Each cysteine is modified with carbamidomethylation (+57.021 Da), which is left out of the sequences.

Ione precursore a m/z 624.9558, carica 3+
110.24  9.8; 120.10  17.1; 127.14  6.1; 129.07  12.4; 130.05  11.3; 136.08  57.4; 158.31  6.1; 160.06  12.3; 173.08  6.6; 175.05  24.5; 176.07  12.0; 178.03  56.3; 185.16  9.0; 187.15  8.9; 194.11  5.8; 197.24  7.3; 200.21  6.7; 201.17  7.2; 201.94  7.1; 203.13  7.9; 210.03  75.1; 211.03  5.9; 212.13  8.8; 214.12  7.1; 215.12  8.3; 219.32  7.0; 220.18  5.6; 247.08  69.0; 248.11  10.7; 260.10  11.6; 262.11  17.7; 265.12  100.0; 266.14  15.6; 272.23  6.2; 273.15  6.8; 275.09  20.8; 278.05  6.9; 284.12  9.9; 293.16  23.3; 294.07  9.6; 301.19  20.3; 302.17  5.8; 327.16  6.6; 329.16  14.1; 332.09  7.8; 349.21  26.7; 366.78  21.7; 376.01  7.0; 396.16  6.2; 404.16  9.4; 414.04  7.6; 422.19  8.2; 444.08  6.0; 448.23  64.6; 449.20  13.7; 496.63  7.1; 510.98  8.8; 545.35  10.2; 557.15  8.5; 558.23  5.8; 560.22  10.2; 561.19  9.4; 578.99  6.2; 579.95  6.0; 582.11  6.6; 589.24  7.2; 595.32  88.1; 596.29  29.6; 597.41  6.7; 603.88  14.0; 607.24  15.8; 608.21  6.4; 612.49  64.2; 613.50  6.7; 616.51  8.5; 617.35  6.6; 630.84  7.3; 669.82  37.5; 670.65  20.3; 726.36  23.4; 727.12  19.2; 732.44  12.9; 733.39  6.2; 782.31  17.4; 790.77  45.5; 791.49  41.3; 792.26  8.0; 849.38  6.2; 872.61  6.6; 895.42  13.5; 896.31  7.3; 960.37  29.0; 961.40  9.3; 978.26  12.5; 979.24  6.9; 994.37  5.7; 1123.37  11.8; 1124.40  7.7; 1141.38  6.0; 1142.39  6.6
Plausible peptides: {"EYEIDGRDYHFVSSR": 0.99}
Modified residues: none
Calculated monoisotopic mass: 1871.8438 Da
Matched intensity: 49%
Cleavages seen: 11 of 14
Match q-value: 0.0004
Measured neutral mass: 1871.846 Da
Order taken from the database: G6-D8, S14-R15
Fragment assignments: 262.11 is y2+; 349.21 is y3+; 448.23 is y4+; 595.32 is y5+; 732.44 is y6+; 366.78 is y6++; 895.42 is y7+; 612.49 is y10++; 669.82 is y11++; 726.36 is y12++; 790.77 is y13++; 872.61 is y14++; 293.16 is b2+; 422.19 is b3+; 978.26 is b8+; 1141.38 is b9+; 275.09 is b2-H2O+; 404.16 is b3-H2O+; 960.37 is b8-H2O+; 265.12 is a2+; 175.05 is y1+ or y3++; 120.10 is immonium F; 136.08 is immonium Y; 449.20 is y4+ M+1; 596.29 is y5+ M+1; 733.39 is y6+ M+1; 896.31 is y7+ M+1; 961.40 is b8-H2O+ M+1; 979.24 is b8+ M+1

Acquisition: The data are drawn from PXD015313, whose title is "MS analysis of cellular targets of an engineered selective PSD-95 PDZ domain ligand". Organism of origin: Rattus norvegicus. Sample conditions: strain: Sprague-Dawley; material: brain lysate pull-down; extract: streptavidin pull-down, in-gel tryptic digest. For digestion, trypsin was used. The instrument in this experiment was Orbitrap Fusion Lumos; ions were fragmented by HCD. Low-resolution MS/MS; allow 0.5 m/z on fragment masses.